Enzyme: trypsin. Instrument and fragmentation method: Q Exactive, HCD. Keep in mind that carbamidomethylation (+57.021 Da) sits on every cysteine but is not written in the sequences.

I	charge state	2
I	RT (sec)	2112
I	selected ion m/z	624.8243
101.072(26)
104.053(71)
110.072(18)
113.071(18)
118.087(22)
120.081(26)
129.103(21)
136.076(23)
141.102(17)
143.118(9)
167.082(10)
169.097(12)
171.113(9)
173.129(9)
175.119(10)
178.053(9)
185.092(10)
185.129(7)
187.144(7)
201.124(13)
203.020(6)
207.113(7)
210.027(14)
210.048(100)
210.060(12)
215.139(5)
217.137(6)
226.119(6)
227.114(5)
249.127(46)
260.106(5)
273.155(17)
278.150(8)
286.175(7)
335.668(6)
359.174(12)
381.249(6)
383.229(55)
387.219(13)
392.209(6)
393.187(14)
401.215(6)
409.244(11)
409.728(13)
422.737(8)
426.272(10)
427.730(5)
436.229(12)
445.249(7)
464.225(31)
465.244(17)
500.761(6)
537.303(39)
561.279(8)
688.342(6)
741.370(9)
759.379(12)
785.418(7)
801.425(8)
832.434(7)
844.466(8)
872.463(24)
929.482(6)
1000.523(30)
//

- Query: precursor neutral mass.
  From (m/z − 1.00728) × 2 we get 1247.634 Da.

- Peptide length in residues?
  Residues: 12.

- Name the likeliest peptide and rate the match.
  APSAHPPTLQMV
Certainty: high, 99%

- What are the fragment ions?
  101.07 is Q immonium; 104.05 is M immonium; 110.07 is H immonium; 118.09 is y1; 141.10 is a2; 169.10 is b2; 249.13 is y2; 359.17 is y3-H2O; 393.19 is PSAH internal; 409.24 is PPTL internal; 427.73 is b9-H2O 2+; 436.23 is a5; 464.23 is b5; 500.76 is b10 2+; 537.30 is PPTLQ internal; 561.28 is b6; 741.37 is b8-H2O; 759.38 is b8; 785.42 is y7; 844.47 is a9; 872.46 is b9; 1000.52 is b10

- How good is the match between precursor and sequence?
  Taking 624.8239 as the calculated m/z, the error equals +0.6 ppm.

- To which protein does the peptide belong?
  H15 domain-containing protein (BOX15_Mlig032874g1, A0A267F8I0), residues 44 to 55 (other genes whose proteins hold it: 2).